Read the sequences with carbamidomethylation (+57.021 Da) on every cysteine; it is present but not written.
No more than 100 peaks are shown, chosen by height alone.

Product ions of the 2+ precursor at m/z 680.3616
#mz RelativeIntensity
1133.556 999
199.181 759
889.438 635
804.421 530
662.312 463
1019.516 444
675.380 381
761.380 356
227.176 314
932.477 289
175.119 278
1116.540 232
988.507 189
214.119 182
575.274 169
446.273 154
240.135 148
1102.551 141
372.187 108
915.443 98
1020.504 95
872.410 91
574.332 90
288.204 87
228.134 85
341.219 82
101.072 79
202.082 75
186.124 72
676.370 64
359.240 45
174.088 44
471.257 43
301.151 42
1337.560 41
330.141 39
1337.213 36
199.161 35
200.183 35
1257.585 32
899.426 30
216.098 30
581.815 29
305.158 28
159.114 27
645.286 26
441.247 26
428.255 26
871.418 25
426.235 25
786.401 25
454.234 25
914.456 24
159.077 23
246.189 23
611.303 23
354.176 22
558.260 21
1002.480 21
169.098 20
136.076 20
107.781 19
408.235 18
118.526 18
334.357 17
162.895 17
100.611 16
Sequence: LINSQETQSAIR
P(correct): 90%
Modified residues: none
Formula: C56H98N18O21
Calculated mass: 1358.7154 Da
Bonds covered: 10 of 11
Order taken from the database: none
Ion assignments: imm(Q) (101.072), int SA (159.077), int NS-CO (174.088), y1 (175.119), a2 (199.181), a2 iso1 (200.183), int NS (202.082), int SQ (216.098), b2 (227.176), int IN (228.134), y2 (288.204), int NSQ (330.141), b3 (341.219), y3 (359.240), b4 (428.255), y4 (446.273), y5 (574.332), y6 (675.380), b7 (786.401), y7 (804.421), b8 (914.456), y8 (932.477), y9-NH3 (1002.480), y9 (1019.516), y10-NH3 (1116.540), y10 (1133.556)

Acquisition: The sample was obtained from Verticillium dahliae JR2. Mycelium grown 72 h in potato dextrose medium; lysate GFP-Trap pull-down, glycine elution, chloroform-methanol precipitation, RapiGest, trypsin digestion, StageTip cleanup; nanoLC on PepMap C18 50 cm column, Q Exactive HF, HCD, label-free quantification. Recorded for this sample: strain: JR2; material: mycelium; medium: potato dextrose medium; time: 72 h growth; extract: GFP-Trap affinity pull-down. Protease for the digest: trypsin. Data were collected on Q Exactive HF. The peak lists were processed by MaxQuant, which moves fragments of known charge to their 1+ m/z.